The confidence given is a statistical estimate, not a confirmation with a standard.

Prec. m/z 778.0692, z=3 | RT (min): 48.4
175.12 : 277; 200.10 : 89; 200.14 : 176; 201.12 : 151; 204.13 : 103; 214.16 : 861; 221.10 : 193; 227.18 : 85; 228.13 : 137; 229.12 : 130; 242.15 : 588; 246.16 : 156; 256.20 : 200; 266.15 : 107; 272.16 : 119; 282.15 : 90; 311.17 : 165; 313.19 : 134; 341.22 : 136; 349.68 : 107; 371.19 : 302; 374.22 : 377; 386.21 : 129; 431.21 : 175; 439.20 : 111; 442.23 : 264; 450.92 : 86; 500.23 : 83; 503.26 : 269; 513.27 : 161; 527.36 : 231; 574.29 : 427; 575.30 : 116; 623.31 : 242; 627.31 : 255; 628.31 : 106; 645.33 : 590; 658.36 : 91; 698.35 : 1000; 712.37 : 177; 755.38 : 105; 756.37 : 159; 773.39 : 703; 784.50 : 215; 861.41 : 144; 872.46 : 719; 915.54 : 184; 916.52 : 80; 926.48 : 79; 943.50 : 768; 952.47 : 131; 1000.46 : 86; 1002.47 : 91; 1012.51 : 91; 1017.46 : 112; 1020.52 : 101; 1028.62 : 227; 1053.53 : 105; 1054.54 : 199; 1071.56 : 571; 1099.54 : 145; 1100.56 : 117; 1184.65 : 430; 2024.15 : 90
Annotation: 175.12 (y1); 246.16 (y2); 374.22 (y4); 503.26 (y5); 574.29 (y6); 645.33 (y7); 773.39 (y8); 872.46 (y9); 943.50 (y10); 1071.56 (y11); 1184.65 (y12); 242.15 (b2); 371.19 (b3); 442.23 (b4); 513.27 (b5); 627.31 (b6); 698.35 (b7); 861.41 (b8); 628.31 (y7-17); 755.38 (y8-18); 756.37 (y8-17); 926.48 (y10-17); 1054.54 (y11-17); 1017.46 (b10-18); 214.16 (a2); 200.10 (int. QA); 200.14 (int. VQ-28); 201.12 (int. SI); 227.18 (int. IL); 228.13 (int. VQ); 313.19 (int. LQA)
Top hit: (cam)-AIEAANAYSSILQAVQAAEGAAR
P(correct): 0.70
Measured neutral mass: 2331.186 Da

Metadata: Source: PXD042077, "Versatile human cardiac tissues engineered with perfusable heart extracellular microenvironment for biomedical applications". Species sampled: Sus scrofa domesticus. Sample conditions: material: decellularized heart extracellular matrix hydrogel. Enzyme used for proteolysis: trypsin. Acquired on Q Exactive HF with HCD.